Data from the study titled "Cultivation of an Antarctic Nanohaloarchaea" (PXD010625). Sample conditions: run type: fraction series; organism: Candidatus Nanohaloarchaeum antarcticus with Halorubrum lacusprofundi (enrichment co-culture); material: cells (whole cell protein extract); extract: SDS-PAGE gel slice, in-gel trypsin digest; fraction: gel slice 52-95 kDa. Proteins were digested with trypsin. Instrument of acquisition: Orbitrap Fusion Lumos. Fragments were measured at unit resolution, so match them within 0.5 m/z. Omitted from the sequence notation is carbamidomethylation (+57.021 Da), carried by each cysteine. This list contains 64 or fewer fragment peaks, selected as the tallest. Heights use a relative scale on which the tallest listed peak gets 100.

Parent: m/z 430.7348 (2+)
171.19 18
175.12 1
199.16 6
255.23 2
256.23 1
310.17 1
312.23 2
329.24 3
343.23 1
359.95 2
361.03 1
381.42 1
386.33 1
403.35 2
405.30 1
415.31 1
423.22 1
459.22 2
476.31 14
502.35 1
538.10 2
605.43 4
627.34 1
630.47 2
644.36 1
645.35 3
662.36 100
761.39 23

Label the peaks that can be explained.
171.19 (a2) | 175.12 (y1) | 199.16 (b2) | 312.23 (y3-17) | 329.24 (y3) | 459.22 (y4-17) | 476.31 (y4) | 605.43 (y5) | 645.35 (y6-17) | 662.36 (y6) | 761.39 (y7)

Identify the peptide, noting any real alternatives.
VVGEFGPR, very high, 99%

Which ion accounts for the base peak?
m/z 662.36 corresponds to y6, i.e. the last 6 residues (GEFGPR), charge 1+.

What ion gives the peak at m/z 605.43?
That's y5 at m/z 605.43, in other words the last 5 residues (EFGPR), charge 1+.

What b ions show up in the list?
b2.